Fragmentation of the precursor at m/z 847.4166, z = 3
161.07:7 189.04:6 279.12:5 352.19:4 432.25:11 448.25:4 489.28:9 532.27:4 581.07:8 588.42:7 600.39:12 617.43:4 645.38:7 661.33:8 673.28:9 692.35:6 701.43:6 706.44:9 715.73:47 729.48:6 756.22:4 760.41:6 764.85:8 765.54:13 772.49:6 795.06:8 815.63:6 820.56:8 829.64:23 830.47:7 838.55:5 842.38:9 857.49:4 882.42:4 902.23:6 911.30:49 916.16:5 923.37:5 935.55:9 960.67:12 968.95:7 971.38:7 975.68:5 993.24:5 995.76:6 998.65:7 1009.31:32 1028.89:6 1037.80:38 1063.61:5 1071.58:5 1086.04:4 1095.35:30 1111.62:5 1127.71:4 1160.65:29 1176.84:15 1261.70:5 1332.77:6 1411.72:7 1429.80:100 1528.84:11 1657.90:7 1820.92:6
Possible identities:
  GMYDGPVYEVPATPKYATPAPSTK - confident, 99%
PTMs: none | Calculated mass: 2539.2305 Da | Error: -1.0 ppm | Bonds covered: 18 of 23 | Protein's organism: Pogona vitticeps | Precursor neutral mass: 2539.228 Da
Peak annotations: y4 (432.25), y6 (600.39), y7 (701.43), y8 (772.49), y9 (935.55), y10 (1063.61), y10^2 (532.27), y11 (1160.65), y11^2 (581.07), y12 (1261.70), y13 (1332.77), y14 (1429.80), y14^2 (715.73), y15 (1528.84), y15^2 (764.85), y16 (1657.90), y16^2 (829.64), y17 (1820.92), y17^2 (911.30), y18^2 (960.67), y19^2 (1009.31), y19^3 (673.28), y20^2 (1037.80), y21^2 (1095.35), y22^2 (1176.84), b2 (189.04), b3 (352.19), b10 (1111.62), y14-H2O^2 (706.44), y16-H2O^2 (820.56), y21-H2O^2 (1086.04), a2 (161.07)

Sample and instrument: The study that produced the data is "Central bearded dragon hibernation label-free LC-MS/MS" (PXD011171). Organism: Pogona vitticeps. Digestion enzyme: trypsin. MS instrument: Orbitrap Fusion Lumos. Fragment masses are of low resolution, good to about 0.5 m/z.